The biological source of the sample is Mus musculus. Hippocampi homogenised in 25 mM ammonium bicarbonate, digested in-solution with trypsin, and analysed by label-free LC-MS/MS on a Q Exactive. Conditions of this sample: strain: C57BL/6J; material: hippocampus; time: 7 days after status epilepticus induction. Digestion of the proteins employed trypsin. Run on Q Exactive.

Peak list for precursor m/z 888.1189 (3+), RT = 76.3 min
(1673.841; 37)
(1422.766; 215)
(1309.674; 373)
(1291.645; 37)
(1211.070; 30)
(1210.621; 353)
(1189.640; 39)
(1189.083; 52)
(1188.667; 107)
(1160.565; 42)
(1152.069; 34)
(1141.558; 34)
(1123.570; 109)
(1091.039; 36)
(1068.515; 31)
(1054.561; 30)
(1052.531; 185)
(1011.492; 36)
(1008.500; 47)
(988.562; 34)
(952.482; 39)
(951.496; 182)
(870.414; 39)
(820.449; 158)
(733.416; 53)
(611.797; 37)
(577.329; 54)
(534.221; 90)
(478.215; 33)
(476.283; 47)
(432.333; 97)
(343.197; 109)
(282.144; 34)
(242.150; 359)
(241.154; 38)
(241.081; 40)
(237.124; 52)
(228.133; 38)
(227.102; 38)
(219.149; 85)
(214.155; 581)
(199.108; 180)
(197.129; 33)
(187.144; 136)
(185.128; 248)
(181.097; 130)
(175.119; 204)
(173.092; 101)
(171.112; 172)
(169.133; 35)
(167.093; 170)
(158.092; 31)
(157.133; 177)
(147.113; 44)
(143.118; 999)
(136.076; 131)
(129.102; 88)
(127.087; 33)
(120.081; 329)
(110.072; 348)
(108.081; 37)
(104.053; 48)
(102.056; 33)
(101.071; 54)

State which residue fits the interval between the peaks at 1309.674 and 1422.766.
Subtraction gives 113.092, which matches the residue mass of leucine or isoleucine (L/I) (113.084).

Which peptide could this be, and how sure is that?
(cam)-LATPTYGDLNHLVSATMSGVTTSLR (very likely)

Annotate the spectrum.
143.118 a1; 214.155 a2; 1309.674 y13; 242.150 b2; 1210.621 y12; 110.072 immonium H; 1422.766 y14; 175.119 y1; 1052.531 y10; 951.496 y9; 199.108 int TP; 171.112 b1; 820.449 y8; 136.076 immonium Y; 181.097 int TP-H2O; 343.197 b3; 1123.570 y11; 173.092 int AT; 534.221 int PTYGD; 577.329 y5; 733.416 y7; 104.053 immonium M; 476.283 y4; 1160.565 y22(2+); 228.133 int LN; 611.797 b11-H2O(2+); 1673.841 y16; 1291.645 y13-H2O; 1152.069 y22-NH3(2+); 158.092 y1-NH3

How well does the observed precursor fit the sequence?
Compared with the calculated m/z (888.1217), the error amounts to -3.1 ppm.